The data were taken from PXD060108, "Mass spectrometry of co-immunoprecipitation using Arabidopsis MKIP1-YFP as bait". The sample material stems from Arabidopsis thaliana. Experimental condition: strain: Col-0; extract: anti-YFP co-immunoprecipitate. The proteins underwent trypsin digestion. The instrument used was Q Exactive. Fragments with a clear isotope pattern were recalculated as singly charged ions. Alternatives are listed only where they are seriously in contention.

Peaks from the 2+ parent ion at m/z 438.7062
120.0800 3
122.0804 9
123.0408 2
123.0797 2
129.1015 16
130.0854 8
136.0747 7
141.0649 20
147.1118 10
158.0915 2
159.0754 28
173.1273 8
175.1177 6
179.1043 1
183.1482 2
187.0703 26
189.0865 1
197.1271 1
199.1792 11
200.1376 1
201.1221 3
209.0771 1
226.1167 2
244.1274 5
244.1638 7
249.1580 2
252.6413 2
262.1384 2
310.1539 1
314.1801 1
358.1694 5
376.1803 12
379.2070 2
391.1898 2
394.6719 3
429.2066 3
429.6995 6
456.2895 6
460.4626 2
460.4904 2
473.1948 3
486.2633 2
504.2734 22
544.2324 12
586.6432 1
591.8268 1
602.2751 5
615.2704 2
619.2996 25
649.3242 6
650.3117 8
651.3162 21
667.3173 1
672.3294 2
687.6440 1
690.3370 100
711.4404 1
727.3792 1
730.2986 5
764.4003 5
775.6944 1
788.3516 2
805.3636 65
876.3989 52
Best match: ADADKNDK
Match probability: 99%
Could also be: none
Modified residues: none; Chemical formula: C34H57N11O16; Calculated monoisotopic mass: 875.3985 Da; Intensity explained: 71%; Bonds covered: 7 of 7; Order not fixed by the main ion series: none
Ion assignments:
| m/z | ion |
|---|---|
| 129.1015 | y1-18 |
| 130.0854 | y1-17 |
| 147.1118 | y1 |
| 159.0754 | a2 |
| 187.0703 | b2 |
| 244.1274 | y2-18 |
| 252.6413 | y4^2+ |
| 262.1384 | y2 |
| 310.1539 | y5^2+ |
| 358.1694 | y3-18 |
| 376.1803 | y3 |
| 394.6719 | y7-17^2+ |
| 429.2066 | internal-ADKN |
| 429.6995 | precursor-18^2+ |
| 473.1948 | internal-DKND |
| 486.2633 | y4-18 |
| 504.2734 | y4 |
| 602.2751 | y5-17 |
| 615.2704 | b6 |
| 619.2996 | y5 |
| 672.3294 | y6-18 |
| 690.3370 | y6 |
| 730.2986 | b7 |
| 805.3636 | y7 |
| 876.3989 | precursor |